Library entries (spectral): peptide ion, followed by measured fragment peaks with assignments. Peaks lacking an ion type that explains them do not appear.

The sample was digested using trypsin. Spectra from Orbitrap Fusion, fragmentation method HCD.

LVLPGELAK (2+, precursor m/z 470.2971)
129.102 [9%] y1-H2O
130.086 [4%] y1-NH3
147.113 [7%] y1
155.082 [4%] PG internal
183.149 [6%] LP-CO internal
185.165 [100%] a2
200.139 [2%] y2-H2O
201.124 [2%] y2-NH3
211.144 [4%] LP internal
213.160 [75%] b2
218.150 [3%] y2
243.134 [2%] EL internal
284.124 [21%] PGE internal
300.155 [2%] GEL internal
307.679 [29%] y6++
326.243 [3%] b3
331.234 [9%] y3
364.221 [4%] y7++
397.208 [22%] LPGE internal
460.276 [2%] y4
468.245 [15%] PGELA internal
517.297 [10%] y5
596.336 [2%] y6-H2O
614.350 [94%] y6
709.418 [5%] y7-H2O
727.434 [49%] y7
826.504 [4%] y8
Probability: 99%

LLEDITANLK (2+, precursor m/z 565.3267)
129.102 [52%] y1-H2O
130.086 [12%] y1-NH3
147.113 [21%] y1
199.180 [100%] a2
227.175 [43%] b2
260.197 [14%] y2
358.160 [21%] LED internal
374.239 [8%] y3
445.276 [13%] y4
471.245 [7%] b4
546.322 [20%] y5
659.407 [11%] y6
774.436 [27%] y7
885.468 [8%] y8-H2O
903.477 [73%] y8
1016.561 [16%] y9
Probability: 99%

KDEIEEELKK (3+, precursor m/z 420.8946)
129.102 [100%] y1-H2O
130.086 [21%] y1-NH3
147.113 [35%] y1
226.118 [7%] b2-H2O
227.102 [5%] b2-NH3
235.119 [14%] b4-NH3++
244.129 [10%] b2
275.208 [14%] y2
355.160 [5%] b3-H2O
356.144 [10%] b3-NH3
373.172 [12%] b3
388.292 [13%] y3
458.261 [7%] a4
469.228 [7%] b4-NH3
486.256 [8%] b4
499.324 [6%] y4-H2O
517.335 [9%] y4
615.298 [6%] b5
628.366 [7%] y5-H2O
646.377 [9%] y5
757.409 [5%] y6-H2O
775.420 [8%] y6
Probability: 99%

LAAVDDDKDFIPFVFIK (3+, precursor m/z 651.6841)
120.081 [51%] F immonium
129.102 [34%] y1-H2O
130.086 [15%] y1-NH3
147.113 [37%] y1
157.134 [86%] a2
185.128 [95%] b2
256.166 [62%] b3
260.197 [28%] y2
344.197 [18%] PFV internal
346.089 [11%] DDD internal
375.731 [36%] y6++
407.265 [37%] y3
474.184 [12%] DDDK internal
491.265 [16%] PFVF internal
604.351 [13%] PFVFI internal
627.370 [14%] y10++
684.880 [16%] y11++
742.392 [35%] y12++
750.454 [100%] y6
799.906 [58%] y13++
849.443 [18%] y14++
884.963 [16%] y15++
885.462 [29%] y15++ iso1
920.476 [21%] y16++
1125.633 [15%] y9
Probability: 99%

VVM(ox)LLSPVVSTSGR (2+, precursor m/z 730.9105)
171.149 [10%] a2
175.119 [9%] y1
185.092 [4%] SP internal
197.128 [4%] PV internal
199.144 [12%] b2
201.123 [6%] LS internal
233.132 [13%] M(ox)L-CO internal
247.111 [8%] VM(ox) internal
261.127 [14%] M(ox)L internal
346.179 [61%] b3
360.195 [12%] VM(ox)L internal
374.211 [14%] M(ox)LL internal
431.268 [6%] a4
459.263 [26%] b4
473.280 [9%] VM(ox)LL internal
507.252 [6%] y5
544.354 [8%] a5
572.347 [7%] b5
606.316 [6%] y6
802.441 [76%] y8
889.473 [100%] y9
1002.556 [41%] y10
1115.640 [23%] y11
1198.684 [4%] y12-CH4SO
1262.667 [3%] y12
Probability: 99%

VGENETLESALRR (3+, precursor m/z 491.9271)
129.102 [15%] a2
157.097 [7%] b2
157.133 [4%] AL-CO internal
175.119 [15%] y1
185.128 [3%] AL internal
187.071 [4%] GE internal
258.144 [4%] a3
286.139 [3%] b3
301.689 [5%] y5++
422.753 [5%] y7++
473.277 [13%] y8++
537.798 [7%] y9++
585.346 [3%] y5-NH3
586.309 [3%] y10-NH3++
586.805 [3%] y10-NH3++ iso1
594.820 [23%] y10++
602.374 [3%] y5
650.332 [4%] b12++
659.340 [18%] y11++
678.845 [7%] y12-H2O++
679.340 [10%] y12-NH3++
687.852 [100%] y12++
714.386 [5%] y6-NH3
827.476 [3%] y7-NH3
Probability: 99%